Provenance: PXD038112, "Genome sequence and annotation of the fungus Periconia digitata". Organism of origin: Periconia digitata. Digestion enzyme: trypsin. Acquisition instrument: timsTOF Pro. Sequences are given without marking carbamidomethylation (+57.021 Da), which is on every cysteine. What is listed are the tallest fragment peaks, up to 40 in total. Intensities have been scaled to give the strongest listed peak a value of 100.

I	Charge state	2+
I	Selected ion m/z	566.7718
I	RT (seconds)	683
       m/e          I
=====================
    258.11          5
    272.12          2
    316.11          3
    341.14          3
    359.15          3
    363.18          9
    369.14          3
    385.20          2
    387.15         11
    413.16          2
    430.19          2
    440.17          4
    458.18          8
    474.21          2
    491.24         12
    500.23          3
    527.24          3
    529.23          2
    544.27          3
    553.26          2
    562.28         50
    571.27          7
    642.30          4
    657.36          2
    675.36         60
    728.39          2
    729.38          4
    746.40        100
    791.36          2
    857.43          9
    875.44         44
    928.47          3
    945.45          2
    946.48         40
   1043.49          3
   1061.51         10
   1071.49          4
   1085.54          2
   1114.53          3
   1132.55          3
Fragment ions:
363.18 → y3
491.24 → y4
562.28 → y5
675.36 → y6
746.40 → y7
875.44 → y8
946.48 → y9
1061.51 → y10
258.11 → b3
387.15 → b4
458.18 → b5
571.27 → b6
642.30 → b7
474.21 → y4-NH3
544.27 → y5-H2O
657.36 → y6-H2O
728.39 → y7-H2O
729.38 → y7-NH3
857.43 → y8-H2O
928.47 → y9-H2O
1043.49 → y10-H2O
369.14 → b4-H2O
440.17 → b5-H2O
553.26 → b6-H2O
359.15 → a4
430.19 → a5
1132.55 → precursor
272.12 → internal AEA
316.11 → internal DAE
385.20 → internal AEAL
Ranking:
#1 ADAEALAQSEK, 0.99
PTMs: none
Formula: C46H77N13O20
Precursor mass error: -10.4 ppm
Intensity explained: 94%
Cleavages seen: 8 of 10
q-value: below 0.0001
From protein: Uncharacterized protein (PDIGIT_LOCUS7175, A0A9W4UFV2)
Position in protein: 677-687
Residues the ladder does not order: S9-K11